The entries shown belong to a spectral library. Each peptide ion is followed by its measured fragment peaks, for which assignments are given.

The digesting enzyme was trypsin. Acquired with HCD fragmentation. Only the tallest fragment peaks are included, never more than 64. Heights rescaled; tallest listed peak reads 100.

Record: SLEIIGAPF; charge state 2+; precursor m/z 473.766
70.06 100 imm P
86.10 18 imm L/I
87.05 4
88.04 1
88.08 8
102.05 2 imm E
120.08 11 imm F
128.11 2
129.07 1 int GA
129.10 1
136.08 1
166.09 7 y1
171.11 2 int IG
173.13 54 a2
197.13 3
199.18 2
201.12 18 b2
215.14 3 int LE-CO
217.13 2
242.15 1 int IGA
243.13 4 int LE
258.11 1
263.14 90 y2
284.20 1 int IIG
312.15 1 b3-H2O
330.16 8 b3
338.21 1
371.19 1
443.25 1 b4
Confidence: confident, 98%